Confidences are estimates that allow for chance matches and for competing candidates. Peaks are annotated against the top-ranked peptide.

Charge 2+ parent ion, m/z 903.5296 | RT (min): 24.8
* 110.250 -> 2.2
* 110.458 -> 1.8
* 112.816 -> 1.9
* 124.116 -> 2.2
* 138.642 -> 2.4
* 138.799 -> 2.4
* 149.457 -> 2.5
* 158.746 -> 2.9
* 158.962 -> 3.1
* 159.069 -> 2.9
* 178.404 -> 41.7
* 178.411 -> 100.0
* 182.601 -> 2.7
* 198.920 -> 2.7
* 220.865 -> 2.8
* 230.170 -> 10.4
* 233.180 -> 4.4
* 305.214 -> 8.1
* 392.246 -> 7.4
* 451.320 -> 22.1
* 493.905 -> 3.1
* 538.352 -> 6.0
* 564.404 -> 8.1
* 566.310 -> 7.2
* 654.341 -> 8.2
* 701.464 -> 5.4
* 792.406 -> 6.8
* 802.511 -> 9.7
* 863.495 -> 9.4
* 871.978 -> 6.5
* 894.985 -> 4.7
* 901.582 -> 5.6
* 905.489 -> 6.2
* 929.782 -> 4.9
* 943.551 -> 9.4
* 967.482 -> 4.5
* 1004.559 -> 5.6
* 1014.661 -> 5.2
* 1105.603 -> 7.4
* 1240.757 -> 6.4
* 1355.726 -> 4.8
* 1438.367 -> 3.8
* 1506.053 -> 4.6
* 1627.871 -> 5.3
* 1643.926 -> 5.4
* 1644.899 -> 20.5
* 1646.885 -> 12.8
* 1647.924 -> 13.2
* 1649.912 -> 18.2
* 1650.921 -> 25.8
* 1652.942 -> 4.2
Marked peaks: 305.214 (cleaved tag); 392.246 (b1); 451.320 (y1); 564.404 (y2); 566.310 (b3); 701.464 (y3); 792.406 (b5); 802.511 (y4); 901.582 (y5); 905.489 (b6); 1004.559 (b7); 1014.661 (y6); 1105.603 (b8); 1240.757 (y8)
Peptide: (tmtpro)-SSSPELVTHLK(tmtpro)
Conf.: 90%
Runners-up: nothing close
PTMs: a TMTpro tag on the N-terminus and a TMTpro tag on K11
Chemical formula: C68[13C]14H138N16[15N]4O24
Theoretical neutral mass: 1805.0544 Da
Mass error: -5.4 ppm
Bond coverage: 8 of 10
Measured neutral mass: 1805.045 Da
Residues whose order the peaks leave open: P4-E5

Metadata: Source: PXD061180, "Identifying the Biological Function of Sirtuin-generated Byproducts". Organism of origin: Homo sapiens. Sample details: strain: HCT116; material: cell lysate; extract: soluble fraction after 48-58 °C heat gradient; multiplexed treatments: water control, O-acetyl-ADP-ribose, ADP-ribose, nicotinamide, NAD, AMP (1 mM each). Enzyme: trypsin. Peptides were fragmented with HCD and the spectra were recorded on Orbitrap Fusion Lumos.